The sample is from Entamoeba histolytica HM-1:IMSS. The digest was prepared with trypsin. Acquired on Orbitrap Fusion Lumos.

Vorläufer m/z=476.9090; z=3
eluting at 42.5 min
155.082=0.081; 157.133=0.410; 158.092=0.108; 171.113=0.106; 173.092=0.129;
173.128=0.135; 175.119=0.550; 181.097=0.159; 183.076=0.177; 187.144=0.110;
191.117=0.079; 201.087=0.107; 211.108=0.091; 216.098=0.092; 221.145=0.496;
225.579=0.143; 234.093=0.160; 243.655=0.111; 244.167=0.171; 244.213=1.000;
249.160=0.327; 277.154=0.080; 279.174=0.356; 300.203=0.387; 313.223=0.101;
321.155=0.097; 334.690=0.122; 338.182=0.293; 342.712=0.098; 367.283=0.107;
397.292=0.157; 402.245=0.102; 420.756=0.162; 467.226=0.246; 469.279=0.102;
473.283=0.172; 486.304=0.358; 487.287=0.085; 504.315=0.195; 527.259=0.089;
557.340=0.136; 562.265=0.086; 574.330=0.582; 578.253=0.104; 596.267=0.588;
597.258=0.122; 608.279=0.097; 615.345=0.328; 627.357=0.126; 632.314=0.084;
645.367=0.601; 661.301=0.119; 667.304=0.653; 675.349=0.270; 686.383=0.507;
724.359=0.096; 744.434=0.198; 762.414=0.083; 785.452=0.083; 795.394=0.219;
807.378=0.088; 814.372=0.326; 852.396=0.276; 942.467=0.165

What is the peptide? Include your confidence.
1. KAISSQFAEEYR | 99%

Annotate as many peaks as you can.
  158.092 y1-17
  175.119 y1
  313.223 b3
  321.155 y2-17
  338.182 y2
  467.226 y3
  469.279 b5-18
  487.287 b5
  578.253 y4-18
  596.267 y4
  615.345 b6
  667.304 y5
  762.414 b7
  814.372 y6

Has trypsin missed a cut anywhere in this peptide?
Yes, 1: after K1.